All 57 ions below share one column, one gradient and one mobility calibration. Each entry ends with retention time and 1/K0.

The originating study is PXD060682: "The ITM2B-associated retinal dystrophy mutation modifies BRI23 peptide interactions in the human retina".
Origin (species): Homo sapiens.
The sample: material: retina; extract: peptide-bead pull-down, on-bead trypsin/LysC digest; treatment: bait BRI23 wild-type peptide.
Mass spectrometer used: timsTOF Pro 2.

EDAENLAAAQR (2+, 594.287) RT 11.2 min; 1/K0 = 0.886
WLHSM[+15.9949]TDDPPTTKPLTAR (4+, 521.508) RT 20.1 min; 1/K0 = 0.860
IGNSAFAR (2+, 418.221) RT 10.9 min; 1/K0 = 0.753
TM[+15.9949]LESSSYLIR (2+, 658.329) RT 23.4 min; 1/K0 = 0.970
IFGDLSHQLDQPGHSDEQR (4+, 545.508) RT 22.0 min; 1/K0 = 0.875
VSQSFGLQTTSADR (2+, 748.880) RT 18.1 min; 1/K0 = 1.022
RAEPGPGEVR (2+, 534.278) RT 6.6 min; 1/K0 = 0.840
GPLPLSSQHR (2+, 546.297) RT 12.3 min; 1/K0 = 0.883
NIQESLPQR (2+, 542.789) RT 13.9 min; 1/K0 = 0.859
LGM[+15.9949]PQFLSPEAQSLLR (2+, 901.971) RT 37.1 min; 1/K0 = 1.114
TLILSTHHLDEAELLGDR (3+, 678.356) RT 31.0 min; 1/K0 = 0.926
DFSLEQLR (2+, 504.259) RT 31.3 min; 1/K0 = 0.839
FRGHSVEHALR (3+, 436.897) RT 6.7 min; 1/K0 = 0.758
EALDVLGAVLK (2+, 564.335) RT 39.3 min; 1/K0 = 0.891
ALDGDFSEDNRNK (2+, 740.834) RT 11.3 min; 1/K0 = 1.029
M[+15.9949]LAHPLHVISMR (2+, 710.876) RT 18.3 min; 1/K0 = 1.037
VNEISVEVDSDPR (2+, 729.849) RT 19.7 min; 1/K0 = 1.024
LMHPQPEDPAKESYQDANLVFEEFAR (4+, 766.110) RT 38.4 min; 1/K0 = 0.927
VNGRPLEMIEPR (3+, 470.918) RT 21.7 min; 1/K0 = 0.774
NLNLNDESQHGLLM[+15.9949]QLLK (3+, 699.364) RT 37.2 min; 1/K0 = 0.911
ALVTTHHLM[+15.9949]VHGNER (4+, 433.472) RT 9.2 min; 1/K0 = 0.770
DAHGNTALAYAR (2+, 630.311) RT 12.4 min; 1/K0 = 0.953
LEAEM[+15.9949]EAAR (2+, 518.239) RT 11.6 min; 1/K0 = 0.834
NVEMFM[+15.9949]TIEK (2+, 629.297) RT 23.4 min; 1/K0 = 0.937
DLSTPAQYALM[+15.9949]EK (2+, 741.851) RT 30.5 min; 1/K0 = 1.025
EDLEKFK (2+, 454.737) RT 11.1 min; 1/K0 = 0.805
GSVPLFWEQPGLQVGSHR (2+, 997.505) RT 36.1 min; 1/K0 = 1.182
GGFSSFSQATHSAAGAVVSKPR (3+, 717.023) RT 22.2 min; 1/K0 = 1.024
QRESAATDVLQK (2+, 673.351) RT 10.4 min; 1/K0 = 0.952
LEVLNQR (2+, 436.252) RT 14.0 min; 1/K0 = 0.787
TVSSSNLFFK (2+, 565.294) RT 27.9 min; 1/K0 = 0.881
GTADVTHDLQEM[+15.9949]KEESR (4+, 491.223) RT 11.9 min; 1/K0 = 0.789
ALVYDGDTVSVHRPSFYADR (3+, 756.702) RT 24.8 min; 1/K0 = 0.979
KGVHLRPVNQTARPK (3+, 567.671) RT 6.5 min; 1/K0 = 0.832
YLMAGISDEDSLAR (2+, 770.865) RT 29.1 min; 1/K0 = 1.053
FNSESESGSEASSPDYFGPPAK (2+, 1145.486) RT 22.3 min; 1/K0 = 1.214
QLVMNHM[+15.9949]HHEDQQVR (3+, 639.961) RT 8.6 min; 1/K0 = 0.859
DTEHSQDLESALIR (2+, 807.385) RT 24.6 min; 1/K0 = 1.063
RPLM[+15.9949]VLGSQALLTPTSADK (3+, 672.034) RT 33.1 min; 1/K0 = 0.955
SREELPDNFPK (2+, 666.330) RT 18.0 min; 1/K0 = 0.969
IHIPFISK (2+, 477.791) RT 32.0 min; 1/K0 = 0.814
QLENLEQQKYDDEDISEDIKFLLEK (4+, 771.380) RT 41.8 min; 1/K0 = 0.988
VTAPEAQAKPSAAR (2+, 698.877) RT 7.6 min; 1/K0 = 0.984
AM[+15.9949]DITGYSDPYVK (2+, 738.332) RT 21.2 min; 1/K0 = 1.012
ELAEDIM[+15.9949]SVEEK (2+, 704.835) RT 29.3 min; 1/K0 = 0.996
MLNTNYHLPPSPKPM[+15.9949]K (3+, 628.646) RT 18.3 min; 1/K0 = 0.877
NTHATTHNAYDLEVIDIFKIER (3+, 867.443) RT 36.9 min; 1/K0 = 1.076
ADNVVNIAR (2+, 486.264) RT 14.4 min; 1/K0 = 0.821
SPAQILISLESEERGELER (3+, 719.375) RT 40.3 min; 1/K0 = 0.945
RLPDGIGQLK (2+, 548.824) RT 19.7 min; 1/K0 = 0.897
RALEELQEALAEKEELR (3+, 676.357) RT 31.7 min; 1/K0 = 0.958
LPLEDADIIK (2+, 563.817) RT 29.8 min; 1/K0 = 0.908
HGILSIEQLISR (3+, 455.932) RT 36.7 min; 1/K0 = 0.794
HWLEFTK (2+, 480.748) RT 23.0 min; 1/K0 = 0.858
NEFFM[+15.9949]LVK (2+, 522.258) RT 36.0 min; 1/K0 = 0.857
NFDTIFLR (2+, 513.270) RT 35.3 min; 1/K0 = 0.838
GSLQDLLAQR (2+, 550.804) RT 31.5 min; 1/K0 = 0.884